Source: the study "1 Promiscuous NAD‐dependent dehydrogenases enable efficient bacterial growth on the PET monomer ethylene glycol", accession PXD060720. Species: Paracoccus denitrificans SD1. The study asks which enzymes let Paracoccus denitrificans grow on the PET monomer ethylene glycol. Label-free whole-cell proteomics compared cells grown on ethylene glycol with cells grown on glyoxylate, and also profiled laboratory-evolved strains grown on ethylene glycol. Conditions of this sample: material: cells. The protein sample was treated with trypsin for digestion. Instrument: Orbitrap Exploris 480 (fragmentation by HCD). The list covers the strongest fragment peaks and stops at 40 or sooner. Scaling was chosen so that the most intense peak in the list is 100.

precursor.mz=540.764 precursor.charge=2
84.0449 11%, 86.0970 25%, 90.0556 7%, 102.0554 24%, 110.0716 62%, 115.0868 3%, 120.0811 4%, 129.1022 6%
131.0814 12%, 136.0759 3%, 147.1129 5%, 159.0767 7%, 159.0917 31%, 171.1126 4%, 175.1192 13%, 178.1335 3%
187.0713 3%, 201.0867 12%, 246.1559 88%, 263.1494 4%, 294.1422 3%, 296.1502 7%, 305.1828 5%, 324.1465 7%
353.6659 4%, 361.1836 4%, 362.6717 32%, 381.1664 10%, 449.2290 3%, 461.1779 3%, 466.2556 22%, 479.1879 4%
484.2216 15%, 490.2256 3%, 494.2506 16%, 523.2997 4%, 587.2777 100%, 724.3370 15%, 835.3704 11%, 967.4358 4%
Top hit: IGWHPEDAR
Assignment confidence: secure, 99%
Elemental formula: C48H69N15O14
Intensity explained: 88%
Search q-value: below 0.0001
Order taken from the database: none
Peaks accounted for: 175.1192: y1, 246.1559: y2, 361.1836: y3, 490.2256: y4, 587.2777: y5, 294.1422: y5²⁺, 724.3370: y6, 362.6717: y6²⁺, 967.4358: y8, 484.2216: y8²⁺, 171.1126: b2, 494.2506: b4, 835.3704: b7, 353.6659: y6-H2O²⁺, 466.2556: a4, 159.0767: internal-DA-CO, 187.0713: internal-DA, 296.1502: internal-WH-CO, 324.1465: internal-WH, 381.1664: internal-GWH, 479.1879: internal-HPED, 84.0449: imm(E-H2O), 86.0970: imm(L/I), 102.0554: imm(E), 110.0716: imm(H), 159.0917: imm(W)